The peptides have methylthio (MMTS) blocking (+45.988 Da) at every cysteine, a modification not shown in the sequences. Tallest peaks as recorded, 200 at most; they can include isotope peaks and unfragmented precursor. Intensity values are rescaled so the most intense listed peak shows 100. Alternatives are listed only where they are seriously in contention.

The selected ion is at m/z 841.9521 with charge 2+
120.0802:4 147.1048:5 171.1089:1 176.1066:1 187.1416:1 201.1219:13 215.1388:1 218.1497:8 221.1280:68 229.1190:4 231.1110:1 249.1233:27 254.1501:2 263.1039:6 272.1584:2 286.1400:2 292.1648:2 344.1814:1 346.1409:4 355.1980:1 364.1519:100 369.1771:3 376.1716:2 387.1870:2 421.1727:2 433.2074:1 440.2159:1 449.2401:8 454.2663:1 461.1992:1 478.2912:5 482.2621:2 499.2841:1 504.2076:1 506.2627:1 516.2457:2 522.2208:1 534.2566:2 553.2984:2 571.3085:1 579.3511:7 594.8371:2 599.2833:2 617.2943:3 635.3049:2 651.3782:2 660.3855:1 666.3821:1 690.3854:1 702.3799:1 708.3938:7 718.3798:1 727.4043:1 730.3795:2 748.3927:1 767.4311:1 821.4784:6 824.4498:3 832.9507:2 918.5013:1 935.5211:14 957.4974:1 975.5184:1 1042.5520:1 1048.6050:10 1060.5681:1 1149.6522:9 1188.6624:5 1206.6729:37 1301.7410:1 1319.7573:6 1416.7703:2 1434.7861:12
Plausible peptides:
1) TFDIGTLNLETIFAK [0.99]
Modified residues: none | Calculated monoisotopic mass: 1681.8927 Da | Precursor mass error: -1.8 ppm | Matched intensity: 88% | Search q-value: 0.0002 | From protein: Transthyretin-like family protein (HPBE_LOCUS14155, A0A3P8DR89) | Protein's organism: Heligmosomoides polygyrus | Measured neutral mass: 1681.890 Da | Order not fixed by the main ion series: T1-F2, T11-F13, A14-K15
Identified fragments: immonium F at 120.0802; y2-NH3 at 201.1219; TL internal at 215.1388; y2 at 218.1497; a2 at 221.1280; DI internal at 229.1190; b2-H2O at 231.1110; b2 at 249.1233; IGT-H2O internal at 254.1501; FD internal at 263.1039; IGT internal at 272.1584; DIG internal at 286.1400; LET internal at 344.1814; b3-H2O at 346.1409; b3 at 364.1519; DIGT internal at 387.1870; FDIG internal at 433.2074; a5 at 506.2627; b5-H2O at 516.2457; b5 at 534.2566; y5 at 579.3511; y11-H2O++ at 594.8371; b6-H2O at 617.2943; b6 at 635.3049; y12-H2O++ at 651.3782; y12++ at 660.3855; y6-H2O at 690.3854; y6 at 708.3938; b7-H2O at 730.3795; b7 at 748.3927; y7 at 821.4784; prec-H2O++ at 832.9507; y8-NH3 at 918.5013; y8 at 935.5211; b9-H2O at 957.4974; b9 at 975.5184; y9 at 1048.6050; y10 at 1149.6522; y11-H2O at 1188.6624; y11 at 1206.6729; y12-H2O at 1301.7410; y12 at 1319.7573; y13-H2O at 1416.7703; y13 at 1434.7861

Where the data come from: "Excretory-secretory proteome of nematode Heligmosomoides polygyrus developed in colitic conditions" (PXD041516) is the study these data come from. The biological source of the sample is Heligmosomoides polygyrus bakeri. The sample: material: excretory-secretory products; time: L4 stage (6 days post infection). Digested with trypsin. MS instrument: LTQ Orbitrap Elite.